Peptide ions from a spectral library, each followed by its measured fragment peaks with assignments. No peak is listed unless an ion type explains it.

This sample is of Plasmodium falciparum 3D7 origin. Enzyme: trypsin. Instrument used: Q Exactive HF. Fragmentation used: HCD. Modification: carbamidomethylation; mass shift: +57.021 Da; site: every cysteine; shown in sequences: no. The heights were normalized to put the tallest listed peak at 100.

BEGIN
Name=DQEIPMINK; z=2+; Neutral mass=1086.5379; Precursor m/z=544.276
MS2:
- 84.04/21 = E-H2O immonium
- 84.08/34 = K-NH3 immonium
- 86.10/100 = L/I immonium
- 88.04/17 = a1
- 102.06/19 = E immonium
- 129.10/40 = y1-H2O
- 130.09/19 = y1-NH3
- 147.11/30 = y1
- 227.07/16 = b2-NH3
- 244.09/42 = b2
- 261.16/26 = y2
- 342.18/11 = internal IPM
- 356.11/13 = b3-NH3
- 373.13/20 = b3
- 374.24/13 = y3
- 602.33/48 = y5
END
Posterior probability: 99%

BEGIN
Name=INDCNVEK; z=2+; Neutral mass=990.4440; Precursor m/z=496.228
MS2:
- 72.08/11 = V immonium
- 84.05/7 = E-H2O immonium
- 84.08/34 = K-NH3 immonium
- 86.10/100 = L/I immonium
- 87.06/4 = N immonium
- 102.06/7 = E immonium
- 129.10/41 = y1-H2O
- 130.09/15 = y1-NH3
- 147.11/21 = y1
- 258.14/6 = y2-H2O
- 375.23/4 = y3
- 390.11/6 = internal NDC
- 649.30/6 = y5
- 764.33/8 = y6
- 861.34/5 = y7-NH3
- 878.37/12 = y7
END
Posterior probability: 99%